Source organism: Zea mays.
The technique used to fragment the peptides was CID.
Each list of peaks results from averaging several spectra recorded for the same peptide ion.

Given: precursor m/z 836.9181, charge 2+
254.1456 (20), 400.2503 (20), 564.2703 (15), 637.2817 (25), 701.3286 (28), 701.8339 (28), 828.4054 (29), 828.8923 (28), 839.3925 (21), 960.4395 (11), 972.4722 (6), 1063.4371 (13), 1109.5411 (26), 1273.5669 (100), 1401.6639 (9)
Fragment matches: 1273.5669 y11; 828.4054 p-NH3++; 701.3286 y5; 1109.5411 b11; 637.2817 y11++; 400.2503 b4; 254.1456 b3-H2O; 564.2703 y4; 960.4395 y8; 1401.6639 y12
Putative IDs: {"ATVKPSEGTTHPEYR": "highly likely"}
Modifications: none; Calculated mass: 1671.8216 Da; Intensity explained: 75%; Bond coverage: 5 of 14; Order not fixed by the main ion series: A1-V3, P5-E7, G8-T10, P12-R15